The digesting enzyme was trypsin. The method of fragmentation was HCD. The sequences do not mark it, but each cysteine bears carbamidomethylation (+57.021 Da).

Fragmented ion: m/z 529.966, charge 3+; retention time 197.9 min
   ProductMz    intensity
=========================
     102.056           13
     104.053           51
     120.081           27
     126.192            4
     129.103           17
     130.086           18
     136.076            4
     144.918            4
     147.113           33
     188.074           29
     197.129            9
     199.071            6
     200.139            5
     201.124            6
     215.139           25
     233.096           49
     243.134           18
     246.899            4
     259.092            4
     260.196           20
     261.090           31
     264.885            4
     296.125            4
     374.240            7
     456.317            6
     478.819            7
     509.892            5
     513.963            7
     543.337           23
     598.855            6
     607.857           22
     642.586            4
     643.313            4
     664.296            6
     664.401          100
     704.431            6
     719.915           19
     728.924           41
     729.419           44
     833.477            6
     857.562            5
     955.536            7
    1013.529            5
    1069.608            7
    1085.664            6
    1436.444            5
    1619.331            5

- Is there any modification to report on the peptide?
  No, none.

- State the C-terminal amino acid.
  K (lysine).

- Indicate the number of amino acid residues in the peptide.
  Length: 13 residues.

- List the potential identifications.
  MELEEVTRLLNLK (confidence 99%)

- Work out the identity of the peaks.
  y1 at 147.113, y2 at 260.196, y3 at 374.240, y7 at 857.562, y8^2+ at 478.819, y9 at 1085.664, y9^2+ at 543.337, y10^2+ at 607.857, y11^2+ at 664.401, y12^2+ at 728.924, b2 at 261.090, y1-H2O at 129.103, y1-NH3 at 130.086, y10-H2O^2+ at 598.855, y12-H2O^2+ at 719.915, a2 at 233.096, VT internal at 201.124, EL-CO internal at 215.139, EL internal at 243.134, EE internal at 259.092, imm(E) at 102.056, imm(M) at 104.053, y12^2+ M+1 at 729.419

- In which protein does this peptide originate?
  Sperm-associated antigen 1 (SPAG1, Q07617), residues 729 to 741.

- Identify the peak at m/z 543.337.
  The peak at m/z 543.337 is the ion y9^2+, which here means the last 9 residues (EVTRLLNLK), charge 2+.